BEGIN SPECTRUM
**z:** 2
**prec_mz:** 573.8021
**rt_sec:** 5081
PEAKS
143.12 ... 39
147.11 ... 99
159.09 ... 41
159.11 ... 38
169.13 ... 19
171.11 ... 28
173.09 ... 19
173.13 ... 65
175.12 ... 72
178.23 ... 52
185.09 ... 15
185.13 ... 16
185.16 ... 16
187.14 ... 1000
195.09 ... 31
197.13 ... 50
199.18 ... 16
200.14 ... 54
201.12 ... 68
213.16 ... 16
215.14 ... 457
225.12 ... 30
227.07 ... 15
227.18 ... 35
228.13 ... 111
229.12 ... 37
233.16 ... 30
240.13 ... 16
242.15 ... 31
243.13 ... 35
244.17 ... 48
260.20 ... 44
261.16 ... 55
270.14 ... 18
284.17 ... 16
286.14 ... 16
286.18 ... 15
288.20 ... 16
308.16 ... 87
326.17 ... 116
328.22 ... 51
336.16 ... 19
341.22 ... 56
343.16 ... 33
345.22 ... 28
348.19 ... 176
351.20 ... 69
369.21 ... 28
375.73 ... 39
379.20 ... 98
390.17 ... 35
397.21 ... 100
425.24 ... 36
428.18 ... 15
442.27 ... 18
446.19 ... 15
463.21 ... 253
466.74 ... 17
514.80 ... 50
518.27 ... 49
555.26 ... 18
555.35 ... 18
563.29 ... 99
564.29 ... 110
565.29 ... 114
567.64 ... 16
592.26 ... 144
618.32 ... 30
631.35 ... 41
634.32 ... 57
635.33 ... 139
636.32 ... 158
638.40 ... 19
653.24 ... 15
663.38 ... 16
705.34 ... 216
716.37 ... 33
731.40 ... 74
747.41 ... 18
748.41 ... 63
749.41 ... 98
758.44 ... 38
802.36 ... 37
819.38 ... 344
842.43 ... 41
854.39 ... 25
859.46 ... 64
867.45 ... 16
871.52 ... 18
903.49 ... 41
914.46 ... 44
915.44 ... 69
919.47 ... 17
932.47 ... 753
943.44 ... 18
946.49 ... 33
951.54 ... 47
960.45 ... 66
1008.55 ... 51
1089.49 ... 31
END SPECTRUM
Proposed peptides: {"TILNLEN[Deamidated]SNK": "98%"}
Mods: deamidation on N7; Chemical formula: C48H83N13O19; Precursor mass error: -2.8 ppm; Cleavages seen: 8 of 9; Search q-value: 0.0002; Source protein: Cell division cycle and apoptosis regulator protein 1 (Ccar1, Q8CH18); Residues: 1064-1073; Stretches of unproven order: T1-I2
Fragment annotation: 147.11 y1, 187.14 a2, 197.13 b2-H2O, 199.18 IL-CO internal, 200.14 LN-CO internal, 215.14 b2, 225.12 LE-H2O internal, 227.18 IL internal, 228.13 LN internal, 243.13 LE internal, 261.16 y2, 328.22 b3, 341.22 ILN internal, 348.19 y3, 425.24 b4-NH3, 442.27 b4, 446.19 y4-NH3, 463.21 y4, 466.74 y8(2+), 555.35 b5, 565.29 prec-NH3(2+), 592.26 y5, 705.34 y6, 802.36 y7-NH3, 819.38 y7, 914.46 y8-H2O, 915.44 y8-NH3, 932.47 y8

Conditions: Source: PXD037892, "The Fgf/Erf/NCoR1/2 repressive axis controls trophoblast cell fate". The sample analysed here came from Mus musculus. Sample conditions: strain: TSGFP trophoblast stem cell line; material: trophoblast stem cells; genotype: Tbl1x-3xFlag overexpression; treatment: PD0325901; dose: 3 µM; extract: anti-FLAG co-immunoprecipitation of nuclear extract, on-bead digest; method: Orbitrap Fusion Lumos. Proteins were subjected to digestion with trypsin. Precursors were fragmented using HCD.